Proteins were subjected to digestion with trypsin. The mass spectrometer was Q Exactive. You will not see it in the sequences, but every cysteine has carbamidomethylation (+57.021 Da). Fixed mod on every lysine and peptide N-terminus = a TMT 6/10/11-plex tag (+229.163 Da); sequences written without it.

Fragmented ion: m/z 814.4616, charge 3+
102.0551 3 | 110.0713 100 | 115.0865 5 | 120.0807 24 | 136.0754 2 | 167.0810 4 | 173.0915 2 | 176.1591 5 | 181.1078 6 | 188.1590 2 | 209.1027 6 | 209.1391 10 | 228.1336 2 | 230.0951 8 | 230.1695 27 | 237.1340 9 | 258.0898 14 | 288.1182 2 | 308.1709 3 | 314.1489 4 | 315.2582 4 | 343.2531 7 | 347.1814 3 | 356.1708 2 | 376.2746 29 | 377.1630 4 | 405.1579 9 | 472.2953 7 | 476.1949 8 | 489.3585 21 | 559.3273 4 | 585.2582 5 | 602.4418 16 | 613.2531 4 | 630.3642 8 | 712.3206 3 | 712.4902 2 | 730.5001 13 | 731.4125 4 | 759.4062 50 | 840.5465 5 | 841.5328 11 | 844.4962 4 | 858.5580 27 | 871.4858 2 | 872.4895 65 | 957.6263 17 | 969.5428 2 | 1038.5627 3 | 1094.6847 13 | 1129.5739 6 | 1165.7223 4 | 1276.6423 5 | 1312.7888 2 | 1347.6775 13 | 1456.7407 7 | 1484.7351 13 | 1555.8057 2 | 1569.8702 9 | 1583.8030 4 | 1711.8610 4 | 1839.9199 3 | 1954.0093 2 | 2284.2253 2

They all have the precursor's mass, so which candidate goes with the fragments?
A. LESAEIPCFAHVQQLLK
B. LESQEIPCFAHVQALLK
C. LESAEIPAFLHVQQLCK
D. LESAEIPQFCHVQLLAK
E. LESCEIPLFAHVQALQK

LESAEIPCFAHVQQLLK, choice A. Matching the b and y ions to the spectrum gives 24 for A, 7 for B, 9 for C, 9 for D and 4 for E.

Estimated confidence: 99%
Peak identities: 102.06: Imm-E, 110.07: Imm-H, 120.08: Imm-F, 181.11: int AH-CO, 209.10: int AH, 209.14: int HV-CO, 228.13: int VQ, 230.10: int PC-CO, 230.17: tag ion, 237.13: int HV, 258.09: int PC, 288.12: int ESA, 308.17: int AHV, 315.26: a1, 343.25: b1, 356.17: int FAH, 376.27: y1, 405.16: int PCF, 472.30: b2, 476.19: int PCFA, 489.36: y2, 559.33: b3, 602.44: y3, 613.25: int PCFAH, 630.36: b4, 712.32: int PCFAHV, 712.49: y4-H2O, 730.50: y4, 731.41: a5, 759.41: b5, 841.53: y5-NH3, 844.50: a6, 858.56: y5, 872.49: b6, 957.63: y6, 969.54: b7, 1094.68: y7, 1129.57: b8, 1165.72: y8, 1276.64: b9, 1312.79: y9, 1347.68: b10, 1456.74: a11, 1484.74: b11, 1555.81: a12, 1569.87: y11, 1583.80: b12, 1711.86: b13, 1839.92: b14